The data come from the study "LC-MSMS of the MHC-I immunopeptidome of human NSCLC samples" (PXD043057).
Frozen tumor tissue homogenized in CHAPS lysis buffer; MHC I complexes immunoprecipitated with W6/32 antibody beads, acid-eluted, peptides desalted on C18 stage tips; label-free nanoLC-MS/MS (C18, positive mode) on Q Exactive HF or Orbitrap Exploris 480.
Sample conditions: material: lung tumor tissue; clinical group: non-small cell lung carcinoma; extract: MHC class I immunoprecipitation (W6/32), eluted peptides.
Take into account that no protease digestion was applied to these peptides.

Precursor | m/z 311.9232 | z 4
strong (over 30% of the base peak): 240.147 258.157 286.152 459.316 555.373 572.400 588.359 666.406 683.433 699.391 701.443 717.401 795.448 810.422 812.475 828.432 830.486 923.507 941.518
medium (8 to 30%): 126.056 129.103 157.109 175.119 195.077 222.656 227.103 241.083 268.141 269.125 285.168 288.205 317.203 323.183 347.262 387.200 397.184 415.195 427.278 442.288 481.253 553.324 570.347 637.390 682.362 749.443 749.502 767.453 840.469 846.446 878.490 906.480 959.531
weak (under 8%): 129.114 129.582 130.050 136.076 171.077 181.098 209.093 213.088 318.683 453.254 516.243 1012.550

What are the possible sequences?
REEEEKRRL
Probability: 0.99
Not ruled out: -

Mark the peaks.
y2 288.205
y3++ 222.656
y4 572.400
y5 701.443
y6 830.486
y7 959.531
b2 286.152
b3 415.195
y3-NH3 427.278
y4-NH3 555.373
y5-H2O 683.433
y6-H2O 812.475
y7-H2O 941.518
b2-H2O 268.141
b2-NH3 269.125
b3-H2O 397.184
a1 129.114
a2 258.157
a3 387.200
int(EKRR) 570.347

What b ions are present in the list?
b2 and b3.

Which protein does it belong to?
Caldesmon (CALD1, Q05682), residues 596 to 604.

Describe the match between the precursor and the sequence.
The calculated value is m/z 311.9231, and the resulting error is +0.3 ppm.